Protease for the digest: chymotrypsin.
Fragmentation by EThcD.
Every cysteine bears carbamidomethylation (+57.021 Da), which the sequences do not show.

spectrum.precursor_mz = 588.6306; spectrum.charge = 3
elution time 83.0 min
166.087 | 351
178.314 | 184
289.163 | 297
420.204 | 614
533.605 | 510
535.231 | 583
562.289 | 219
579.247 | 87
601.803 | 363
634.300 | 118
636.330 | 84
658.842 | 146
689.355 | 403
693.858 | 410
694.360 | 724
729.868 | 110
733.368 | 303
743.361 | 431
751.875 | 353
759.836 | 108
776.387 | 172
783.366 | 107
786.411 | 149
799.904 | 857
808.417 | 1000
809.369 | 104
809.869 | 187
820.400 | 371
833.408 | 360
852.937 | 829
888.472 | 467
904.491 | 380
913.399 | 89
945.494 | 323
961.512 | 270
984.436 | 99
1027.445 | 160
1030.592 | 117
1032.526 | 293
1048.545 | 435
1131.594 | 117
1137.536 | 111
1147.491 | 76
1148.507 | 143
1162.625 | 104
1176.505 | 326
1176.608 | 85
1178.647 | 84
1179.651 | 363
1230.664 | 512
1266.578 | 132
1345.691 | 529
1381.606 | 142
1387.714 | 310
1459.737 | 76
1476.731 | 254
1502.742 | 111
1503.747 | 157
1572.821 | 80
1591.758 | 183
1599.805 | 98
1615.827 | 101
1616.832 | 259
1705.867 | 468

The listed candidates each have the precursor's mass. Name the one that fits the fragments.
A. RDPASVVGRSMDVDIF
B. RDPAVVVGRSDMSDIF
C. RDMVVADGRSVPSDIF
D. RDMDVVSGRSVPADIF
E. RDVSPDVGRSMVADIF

D, i.e. RDMDVVSGRSVPADIF. The b, y, c and z ion matches total 12 for A, 13 for B, 14 for C, 29 for D and 14 for E.

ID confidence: high, 99%
Identified fragments: 808.417 c15²⁺, 799.904 b15²⁺, 694.360 c13²⁺, 420.204 c3, 535.231 c4, 1345.691 z13, 1230.664 z12, 888.472 z8, 1048.545 y10, 743.361 b14²⁺, 904.491 y8, 820.400 c7, 601.803 b11²⁺, 751.875 c14²⁺, 166.087 y1, 945.494 z9, 1387.714 c13, 733.368 c6, 289.163 c2, 1032.526 z10, 961.512 y9, 1476.731 z14, 562.289 y5, 1591.758 z15, 1503.747 c14 iso1, 658.842 c12²⁺, 634.300 c5, 1131.594 z11, 1502.742 c14, 1615.827 c15